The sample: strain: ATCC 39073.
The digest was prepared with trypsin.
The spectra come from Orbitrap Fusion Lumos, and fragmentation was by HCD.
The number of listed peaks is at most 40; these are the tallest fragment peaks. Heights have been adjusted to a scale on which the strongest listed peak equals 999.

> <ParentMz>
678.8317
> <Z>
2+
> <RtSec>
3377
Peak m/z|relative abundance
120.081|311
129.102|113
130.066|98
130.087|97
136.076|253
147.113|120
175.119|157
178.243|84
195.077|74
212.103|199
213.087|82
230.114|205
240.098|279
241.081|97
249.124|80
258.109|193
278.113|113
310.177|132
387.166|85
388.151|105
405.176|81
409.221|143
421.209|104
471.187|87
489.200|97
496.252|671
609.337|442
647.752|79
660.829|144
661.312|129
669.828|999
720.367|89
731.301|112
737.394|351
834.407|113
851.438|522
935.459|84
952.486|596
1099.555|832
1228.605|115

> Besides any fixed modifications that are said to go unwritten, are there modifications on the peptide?
No, there is none to report.

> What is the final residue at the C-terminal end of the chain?
Residue: arginine (R).

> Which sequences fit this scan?
1) QEFTNQISSFR, 0.99

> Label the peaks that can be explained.
imm F 120.081
y1 175.119
a2 230.114
b2-H2O 240.098
b2-NH3 241.081
internal FT 249.124
b2 258.109
b3-H2O 387.166
b3-NH3 388.151
b3 405.176
y3 409.221
b4-NH3 489.200
y4 496.252
y5 609.337
parent-H2O(2+) 669.828
y6-NH3 720.367
b6-NH3 731.301
y6 737.394
y7-NH3 834.407
y7 851.438
y8-NH3 935.459
y8 952.486
y9 1099.555
y10 1228.605

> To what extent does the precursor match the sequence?
Theory gives m/z 678.8308; the error is then +1.4 ppm.

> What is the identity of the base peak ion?
m/z 669.828 is labelled parent-H2O(2+), which refers to the whole peptide after loss of water.

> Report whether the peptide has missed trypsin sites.
Missed cleavages: none.

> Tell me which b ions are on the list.
b2 and b3.